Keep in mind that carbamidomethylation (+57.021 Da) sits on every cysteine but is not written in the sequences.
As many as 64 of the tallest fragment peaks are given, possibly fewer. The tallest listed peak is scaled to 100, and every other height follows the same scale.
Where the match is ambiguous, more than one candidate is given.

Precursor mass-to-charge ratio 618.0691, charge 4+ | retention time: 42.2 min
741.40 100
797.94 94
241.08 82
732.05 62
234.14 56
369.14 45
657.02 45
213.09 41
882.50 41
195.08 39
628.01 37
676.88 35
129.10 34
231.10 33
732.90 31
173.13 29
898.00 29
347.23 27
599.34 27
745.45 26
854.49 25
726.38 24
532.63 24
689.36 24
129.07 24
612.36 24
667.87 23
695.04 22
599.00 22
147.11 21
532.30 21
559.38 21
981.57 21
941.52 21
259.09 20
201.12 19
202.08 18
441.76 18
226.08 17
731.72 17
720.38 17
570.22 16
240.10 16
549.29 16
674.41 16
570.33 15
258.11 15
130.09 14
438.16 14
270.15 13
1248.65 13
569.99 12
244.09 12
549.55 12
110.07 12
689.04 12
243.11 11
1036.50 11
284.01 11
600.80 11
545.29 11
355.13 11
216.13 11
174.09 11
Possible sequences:
1) EEQNSSSLLEENKVHADLVISK	firm
PTMs: none
Formula: C104H173N29O40
Calculated mass: 2468.2395 Da
Intensity explained: 75%
Ion assignments:
147.11 y(1) +K
234.14 y(2) +S
347.23 y(3) +I
559.38 y(5) +LV
674.41 y(6) +D
745.45 y(7) +A
882.50 y(8) +H
441.76 y(8)++
981.57 y(9) +V
612.36 y(11)++ +NK
676.88 y(12)++ +E
741.40 y(13)++ +E
797.94 y(14)++ +L
532.30 y(14)+++
854.49 y(15)++ +L
569.99 y(15)+++
898.00 y(16)++ +S
599.00 y(16)+++
941.52 y(17)++ +S
628.01 y(17)+++
657.02 y(18)+++ +S
695.04 y(19)+++ +N
259.09 b(2) +EE
129.10 y(1)-H2O
130.09 y(1)-NH3
216.13 y(2)-H2O
667.87 y(12)-H2O++
241.08 b(2)-H2O
369.14 b(3)-H2O
570.22 b(5)-H2O
231.10 a(2)
173.13 int(SL-CO)
174.09 int(NS-CO)
201.12 int(SL)
202.08 int(NS)
226.08 int(EN-H2O)
240.10 int(EQ-H2O)
243.11 int(QN)
244.09 int(EN)
258.11 int(EQ)
110.07 imm. H
532.63 y(14)+++ 13C
570.33 y(15)+++ 13C
599.34 y(16)+++ 13C

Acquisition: The sample comes from Homo sapiens. Peptides were produced with trypsin as the protease. Fragmentation: HCD.